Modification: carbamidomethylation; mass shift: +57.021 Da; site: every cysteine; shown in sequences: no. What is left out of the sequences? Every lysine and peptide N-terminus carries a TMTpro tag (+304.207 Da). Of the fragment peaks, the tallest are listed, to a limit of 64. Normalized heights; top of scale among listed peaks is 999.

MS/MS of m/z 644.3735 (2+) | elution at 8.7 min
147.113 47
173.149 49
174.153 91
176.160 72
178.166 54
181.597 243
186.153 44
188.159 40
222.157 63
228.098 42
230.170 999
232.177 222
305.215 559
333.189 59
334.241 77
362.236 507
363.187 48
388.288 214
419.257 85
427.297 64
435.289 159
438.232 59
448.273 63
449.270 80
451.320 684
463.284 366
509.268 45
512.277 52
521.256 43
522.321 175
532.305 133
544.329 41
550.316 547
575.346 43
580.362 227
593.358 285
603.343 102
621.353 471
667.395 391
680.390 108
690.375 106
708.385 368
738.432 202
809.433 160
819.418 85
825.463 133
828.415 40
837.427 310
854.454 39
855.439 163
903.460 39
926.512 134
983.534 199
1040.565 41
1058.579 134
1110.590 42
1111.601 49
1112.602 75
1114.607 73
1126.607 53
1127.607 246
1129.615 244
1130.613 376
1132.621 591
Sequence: GTSASEK
Probability: 99%
Modified residues: only the fixed ones
Calculated monoisotopic mass: 1286.7327 Da
Precursor error: -0.2 ppm
Explained intensity: 54%
Bonds covered: 6 of 6
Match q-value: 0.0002
Protein match: Cysteine sulfinic acid decarboxylase (Csad, Q9DBE0)
Protein positions: 36-42
Species: Mus musculus
Ion assignments: tag ion = 305.215 | a1+ = 334.241 | b1+ = 362.236 | a2+ = 435.289 | y1+ = 451.320 | b2+ = 463.284 | a3+ = 522.321 | b3-H2O+ = 532.305 | b3+ = 550.316 | y2+ = 580.362 | a4+ = 593.358 | b4-H2O+ = 603.343 | b4+ = 621.353 | y3+ = 667.395 | a5+ = 680.390 | b5-H2O+ = 690.375 | b5+ = 708.385 | y4+ = 738.432 | a6+ = 809.433 | b6-H2O+ = 819.418 | y5+ = 825.463 | b6+ = 837.427 | y6+ = 926.512

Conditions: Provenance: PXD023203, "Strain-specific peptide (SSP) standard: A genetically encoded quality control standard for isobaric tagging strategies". Sample origin: Mus musculus. Sample details: material: liver; mixed channels: liver from 8 mouse strains (129S1/SvImJ, A/J, C57BL/6J, CAST/EiJ, NOD/ShiLtJ, NZO/HlLtJ, PWK/PhJ, WSB/EiJ). Protease for the digest: trypsin. Instrument: Orbitrap Eclipse; fragmentation: HCD.